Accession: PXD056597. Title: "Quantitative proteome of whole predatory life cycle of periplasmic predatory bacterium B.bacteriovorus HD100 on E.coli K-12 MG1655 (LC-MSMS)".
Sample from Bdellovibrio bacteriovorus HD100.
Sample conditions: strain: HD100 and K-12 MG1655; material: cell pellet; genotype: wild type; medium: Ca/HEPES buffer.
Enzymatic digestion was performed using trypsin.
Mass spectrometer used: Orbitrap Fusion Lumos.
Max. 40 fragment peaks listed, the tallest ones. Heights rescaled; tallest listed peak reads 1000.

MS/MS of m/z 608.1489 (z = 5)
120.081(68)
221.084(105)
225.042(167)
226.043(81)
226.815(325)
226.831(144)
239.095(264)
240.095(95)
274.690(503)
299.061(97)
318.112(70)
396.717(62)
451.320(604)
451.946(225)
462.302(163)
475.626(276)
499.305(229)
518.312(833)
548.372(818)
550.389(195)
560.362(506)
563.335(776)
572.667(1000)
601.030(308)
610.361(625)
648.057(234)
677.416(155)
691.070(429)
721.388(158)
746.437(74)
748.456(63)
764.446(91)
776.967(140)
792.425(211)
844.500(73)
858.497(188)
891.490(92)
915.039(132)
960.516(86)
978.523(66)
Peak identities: 274.690 y2(2+) | 318.112 internal MAD | 451.320 y1 | 451.946 b6(3+) | 462.302 b2(2+) | 475.626 b7(3+) | 499.305 b8(3+) | 518.312 b9(3+) | 548.372 y2 | 560.362 b4(2+) | 572.667 b10(3+) | 610.361 b11(3+) | 648.057 b12(3+) | 677.416 b6(2+) | 691.070 b13(3+) | 746.437 y4-H2O | 748.456 b8(2+) | 764.446 y4 | 776.967 b9(2+) | 858.497 b10(2+) | 915.039 b11(2+)
Ranking:
* (+304.21)-WK(+304.21)PVPHAAGYIIEMADTPK(+304.21) (99%)
Monoisotopic mass: 3035.7088 Da | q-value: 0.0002 | From protein: FecR protein domain-containing protein (Bd3031, Q6MIW4) | Location: 739-757 | Observed mass: 3035.708 Da | Order not fixed by the main ion series: W1-K2, P3-V4, P5-H6, M14-A15, D16-T17